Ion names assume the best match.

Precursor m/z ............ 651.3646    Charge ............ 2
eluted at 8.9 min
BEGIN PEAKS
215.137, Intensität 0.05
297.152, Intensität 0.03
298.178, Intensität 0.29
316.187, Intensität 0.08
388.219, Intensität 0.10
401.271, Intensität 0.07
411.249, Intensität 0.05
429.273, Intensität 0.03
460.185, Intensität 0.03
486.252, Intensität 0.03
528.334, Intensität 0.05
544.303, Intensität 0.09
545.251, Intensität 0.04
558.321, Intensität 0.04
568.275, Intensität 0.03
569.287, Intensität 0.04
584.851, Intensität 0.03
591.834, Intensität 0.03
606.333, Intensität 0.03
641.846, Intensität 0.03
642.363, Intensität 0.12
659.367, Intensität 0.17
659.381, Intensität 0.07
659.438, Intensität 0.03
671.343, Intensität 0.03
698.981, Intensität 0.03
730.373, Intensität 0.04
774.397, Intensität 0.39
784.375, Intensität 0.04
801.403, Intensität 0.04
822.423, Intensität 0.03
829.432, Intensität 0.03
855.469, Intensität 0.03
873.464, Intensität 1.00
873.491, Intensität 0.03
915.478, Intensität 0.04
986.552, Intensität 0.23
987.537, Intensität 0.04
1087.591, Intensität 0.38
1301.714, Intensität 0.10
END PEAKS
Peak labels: none made
Peptide: no confident match
Precursor neutral mass: 1300.715 Da

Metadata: Organism(s): Mus musculus. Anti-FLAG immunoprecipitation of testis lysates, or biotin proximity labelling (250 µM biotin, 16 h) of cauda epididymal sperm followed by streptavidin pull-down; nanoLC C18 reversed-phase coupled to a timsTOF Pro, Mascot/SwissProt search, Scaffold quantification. Sample conditions: method: nanoLC-MS/MS, timsTOF Pro. Digestion was done with trypsin.